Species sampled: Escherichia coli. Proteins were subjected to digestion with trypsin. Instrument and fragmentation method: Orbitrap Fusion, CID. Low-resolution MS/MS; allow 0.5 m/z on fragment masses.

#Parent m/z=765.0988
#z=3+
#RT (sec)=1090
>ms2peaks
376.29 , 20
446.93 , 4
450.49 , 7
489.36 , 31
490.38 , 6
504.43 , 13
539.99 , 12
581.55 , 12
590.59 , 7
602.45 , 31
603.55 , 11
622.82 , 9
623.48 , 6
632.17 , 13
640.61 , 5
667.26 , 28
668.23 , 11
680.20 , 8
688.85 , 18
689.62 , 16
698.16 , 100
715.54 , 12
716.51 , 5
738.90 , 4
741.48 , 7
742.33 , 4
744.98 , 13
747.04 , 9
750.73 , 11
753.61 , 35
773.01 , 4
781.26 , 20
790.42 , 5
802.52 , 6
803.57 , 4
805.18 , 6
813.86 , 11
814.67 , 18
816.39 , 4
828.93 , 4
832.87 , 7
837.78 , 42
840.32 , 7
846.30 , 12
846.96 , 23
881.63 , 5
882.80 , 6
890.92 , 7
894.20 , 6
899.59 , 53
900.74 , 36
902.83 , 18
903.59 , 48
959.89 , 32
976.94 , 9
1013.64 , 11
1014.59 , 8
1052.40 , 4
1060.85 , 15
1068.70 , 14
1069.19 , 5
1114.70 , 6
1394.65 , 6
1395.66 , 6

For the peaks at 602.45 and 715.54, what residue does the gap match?
The two peaks differ by 113.09; this matches leucine or isoleucine (L/I), residue mass 113.08.

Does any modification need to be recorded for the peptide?
Yes, modified as follows: a TMT 6/10/11-plex tag on the N-terminus and a TMT 6/10/11-plex tag on K16.

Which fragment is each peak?
* 376.29 = y1
* 446.93 = b5++
* 450.49 = y6++
* 489.36 = y2
* 490.38 = y2 iso1
* 504.43 = b6++
* 539.99 = b7++
* 581.55 = b8-H2O++
* 590.59 = b8++
* 602.45 = y3
* 603.55 = y3 iso1
* 667.26 = b3
* 668.23 = b3 iso1
* 688.85 = b10-H2O++
* 698.16 = b10++
* 715.54 = y4
* 716.51 = y4 iso1
* 802.52 = y5
* 813.86 = y13++
* 846.30 = b13++
* 881.63 = y6-H2O
* 899.59 = y6
* 900.74 = y6 iso1
* 902.83 = b14++
* 959.89 = b15++
* 1013.64 = y7
* 1014.59 = y7 iso1
* 1114.70 = y8
* 1394.65 = b10
* 1395.66 = b10 iso1

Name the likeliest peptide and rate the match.
[TMT6plex]-HYHPQDATTNPSLLLK[TMT6plex] [99%]

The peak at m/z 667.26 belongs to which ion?
It is b3 at m/z 667.26: the first 3 residues (HYH), charge 1+.